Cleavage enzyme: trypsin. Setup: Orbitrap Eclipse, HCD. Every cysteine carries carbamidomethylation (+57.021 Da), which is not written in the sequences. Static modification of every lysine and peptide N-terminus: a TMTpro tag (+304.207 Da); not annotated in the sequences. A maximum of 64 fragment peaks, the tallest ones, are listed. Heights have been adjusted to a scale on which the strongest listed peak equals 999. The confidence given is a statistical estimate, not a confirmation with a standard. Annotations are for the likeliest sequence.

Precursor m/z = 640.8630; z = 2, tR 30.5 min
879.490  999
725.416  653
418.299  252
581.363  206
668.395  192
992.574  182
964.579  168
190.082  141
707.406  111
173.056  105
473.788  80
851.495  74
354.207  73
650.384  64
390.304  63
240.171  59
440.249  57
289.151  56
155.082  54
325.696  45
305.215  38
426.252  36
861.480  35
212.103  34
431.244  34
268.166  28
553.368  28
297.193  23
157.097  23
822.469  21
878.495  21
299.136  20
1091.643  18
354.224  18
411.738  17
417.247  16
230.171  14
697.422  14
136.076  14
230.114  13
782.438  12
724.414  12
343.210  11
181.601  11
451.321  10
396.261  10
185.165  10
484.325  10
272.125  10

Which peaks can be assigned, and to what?
136.076: imm Y, 155.082: GP internal, 157.097: VG internal, 173.056: y2-NH3, 190.082: y2, 212.103: GPG internal, 268.166: PGI internal, 272.125: y3-NH3, 289.151: y3, 299.136: SGPG internal, 305.215: cleaved tag, 390.304: a1, 418.299: b1, 553.368: a2, 581.363: b2, 650.384: b3-H2O, 668.395: b3, 697.422: a4, 707.406: b4-H2O, 725.416: b4, 822.469: b5, 851.495: a6, 861.480: b6-H2O, 879.490: b6, 964.579: a7, 992.574: b7, 1091.643: b8

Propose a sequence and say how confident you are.
LYSGPGIVGN (prob. 99%)

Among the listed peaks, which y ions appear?
y2 and y3.

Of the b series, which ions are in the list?
b1, b2, b3, b4, b5, b6, b7 and b8.